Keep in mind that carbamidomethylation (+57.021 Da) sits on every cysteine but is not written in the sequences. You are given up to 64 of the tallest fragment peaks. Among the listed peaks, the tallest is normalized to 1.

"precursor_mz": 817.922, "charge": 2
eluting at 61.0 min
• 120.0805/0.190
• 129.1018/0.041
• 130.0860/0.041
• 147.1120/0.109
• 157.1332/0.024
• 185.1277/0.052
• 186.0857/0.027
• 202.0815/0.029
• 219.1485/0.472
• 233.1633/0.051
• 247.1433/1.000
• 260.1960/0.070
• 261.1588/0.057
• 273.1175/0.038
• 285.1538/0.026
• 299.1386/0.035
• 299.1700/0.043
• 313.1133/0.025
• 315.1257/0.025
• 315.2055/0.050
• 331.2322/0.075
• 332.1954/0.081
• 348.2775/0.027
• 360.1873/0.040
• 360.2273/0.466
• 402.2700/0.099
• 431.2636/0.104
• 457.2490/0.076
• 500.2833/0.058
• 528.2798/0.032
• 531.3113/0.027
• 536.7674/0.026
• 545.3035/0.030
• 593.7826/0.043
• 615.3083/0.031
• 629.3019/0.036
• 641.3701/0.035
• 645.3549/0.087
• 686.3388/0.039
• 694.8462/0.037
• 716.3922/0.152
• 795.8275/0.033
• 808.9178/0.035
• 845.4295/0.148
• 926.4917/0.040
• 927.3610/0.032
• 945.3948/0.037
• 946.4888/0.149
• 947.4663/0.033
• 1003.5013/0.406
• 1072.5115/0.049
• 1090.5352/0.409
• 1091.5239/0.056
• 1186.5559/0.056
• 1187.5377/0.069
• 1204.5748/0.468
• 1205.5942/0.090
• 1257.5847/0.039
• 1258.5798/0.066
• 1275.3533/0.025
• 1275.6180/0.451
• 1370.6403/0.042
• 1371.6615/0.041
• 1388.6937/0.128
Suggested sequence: VFLANSGTEANEAAIK [0.99]
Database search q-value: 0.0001
Organism: Marchantia polymorpha
Precursor neutral mass: 1633.829 Da
Marked peaks:
• 120.0805/0.190 [imm(F)]
• 129.1018/0.041 [y_1-H2O]
• 130.0860/0.041 [y_1-NH3]
• 147.1120/0.109 [y_1]
• 157.1332/0.024 [internal LA-CO]
• 185.1277/0.052 [internal LA]
• 186.0857/0.027 [internal AN]
• 202.0815/0.029 [internal NS]
• 219.1485/0.472 [a_2]
• 233.1633/0.051 [internal FL-CO]
• 247.1433/1.000 [b_2]
• 260.1960/0.070 [y_2]
• 261.1588/0.057 [internal FL]
• 273.1175/0.038 [internal ANS]
• 285.1538/0.026 [?]
• 299.1386/0.035 [?]
• 299.1700/0.043 [internal LAN]
• 313.1133/0.025 [?]
• 315.1257/0.025 [?]
• 315.2055/0.050 [?]
• 331.2322/0.075 [y_3]
• 332.1954/0.081 [internal FLA]
• 348.2775/0.027 [?]
• 360.1873/0.040 [?]
• 360.2273/0.466 [b_3]
• 402.2700/0.099 [y_4]
• 431.2636/0.104 [b_4]
• 457.2490/0.076 [?]
• 500.2833/0.058 [?]
• 528.2798/0.032 [b_5-NH3]
• 531.3113/0.027 [y_5]
• 536.7674/0.026 [y_11-H2O++]
• 545.3035/0.030 [b_5]
• 593.7826/0.043 [y_12-H2O++]
• 615.3083/0.031 [b_6-NH3]
• 629.3019/0.036 [y_13-H2O++]
• 641.3701/0.035 [?]
• 645.3549/0.087 [y_6]
• 686.3388/0.039 [y_14-NH3++]
• 694.8462/0.037 [y_14++]
• 716.3922/0.152 [y_7]
• 795.8275/0.033 [?]
• 808.9178/0.035 [precursor-H2O++]
• 845.4295/0.148 [y_8]
• 926.4917/0.040 [?]
• 927.3610/0.032 [?]
• 945.3948/0.037 [?]
• 946.4888/0.149 [y_9]
• 947.4663/0.033 [?]
• 1003.5013/0.406 [y_10]
• 1072.5115/0.049 [y_11-H2O]
• 1090.5352/0.409 [y_11]
• 1091.5239/0.056 [?]
• 1186.5559/0.056 [y_12-H2O]
• 1187.5377/0.069 [y_12-NH3]
• 1204.5748/0.468 [y_12]
• 1205.5942/0.090 [?]
• 1257.5847/0.039 [?]
• 1258.5798/0.066 [y_13-NH3]
• 1275.3533/0.025 [?]
• 1275.6180/0.451 [y_13]
• 1370.6403/0.042 [?]
• 1371.6615/0.041 [y_14-NH3]
• 1388.6937/0.128 [y_14]

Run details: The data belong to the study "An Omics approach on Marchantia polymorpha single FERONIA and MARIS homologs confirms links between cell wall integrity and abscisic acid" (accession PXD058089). Sample species: Marchantia polymorpha. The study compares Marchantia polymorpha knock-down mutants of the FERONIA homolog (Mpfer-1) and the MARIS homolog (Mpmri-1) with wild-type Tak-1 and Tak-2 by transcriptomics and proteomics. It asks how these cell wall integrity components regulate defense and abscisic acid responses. The sample: run type: fraction series; material: thallus with rhizoids; pooled conditions: Tak-1, Tak-2, Mpfer-1, Mpmri-1; extract: strong cation exchange fractionation; fraction: SCX fraction 5. The enzyme used for digestion was trypsin. Instrument: Q Exactive Plus (fragmentation by HCD).